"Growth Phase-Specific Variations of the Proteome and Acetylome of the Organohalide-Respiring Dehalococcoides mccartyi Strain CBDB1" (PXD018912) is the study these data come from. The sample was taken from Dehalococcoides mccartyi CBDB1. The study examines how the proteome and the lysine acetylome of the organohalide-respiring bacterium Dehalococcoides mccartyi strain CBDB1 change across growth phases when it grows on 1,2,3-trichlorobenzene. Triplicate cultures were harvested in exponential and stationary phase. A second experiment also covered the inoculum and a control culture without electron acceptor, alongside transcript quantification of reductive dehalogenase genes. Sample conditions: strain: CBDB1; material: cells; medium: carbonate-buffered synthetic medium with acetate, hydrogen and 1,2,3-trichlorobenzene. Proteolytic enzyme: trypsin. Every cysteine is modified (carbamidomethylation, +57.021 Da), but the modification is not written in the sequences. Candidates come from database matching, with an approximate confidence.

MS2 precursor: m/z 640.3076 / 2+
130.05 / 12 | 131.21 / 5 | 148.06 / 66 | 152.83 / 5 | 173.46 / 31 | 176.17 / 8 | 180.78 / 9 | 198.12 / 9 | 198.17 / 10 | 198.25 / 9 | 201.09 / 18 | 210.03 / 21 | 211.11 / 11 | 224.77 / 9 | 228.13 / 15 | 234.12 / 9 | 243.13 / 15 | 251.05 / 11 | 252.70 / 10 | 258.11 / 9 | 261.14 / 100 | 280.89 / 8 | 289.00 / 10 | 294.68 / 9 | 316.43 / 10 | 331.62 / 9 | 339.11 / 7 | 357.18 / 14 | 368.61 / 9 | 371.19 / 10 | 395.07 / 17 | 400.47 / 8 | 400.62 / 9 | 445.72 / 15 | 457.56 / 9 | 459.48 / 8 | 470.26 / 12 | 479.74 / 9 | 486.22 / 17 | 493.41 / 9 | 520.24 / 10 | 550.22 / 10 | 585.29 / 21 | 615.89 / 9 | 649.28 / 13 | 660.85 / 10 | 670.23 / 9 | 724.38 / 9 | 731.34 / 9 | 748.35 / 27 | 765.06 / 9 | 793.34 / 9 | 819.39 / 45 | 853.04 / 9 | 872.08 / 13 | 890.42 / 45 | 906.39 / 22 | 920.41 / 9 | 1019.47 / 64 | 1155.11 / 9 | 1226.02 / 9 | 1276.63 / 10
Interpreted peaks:
y1-H2O: 130.05
y1: 148.06
internal-AE: 201.09
b2-NH3: 211.11
b2: 228.13
y2-H2O: 243.13
internal-QE: 258.11
y2: 261.14
b3: 357.18
internal-QEI: 371.19
b4: 470.26
internal-QEID: 486.22
b5: 585.29
b6: 748.35
b7: 819.39
b8: 890.42
b9: 1019.47
Possible identities:
1. VQEIDYAAEIE [very high]
Calculated monoisotopic mass: 1278.5980 Da
Mass error: +2.1 ppm
Cleavages seen: 9 of 10
Protein's organism: Dehalococcoides mccartyi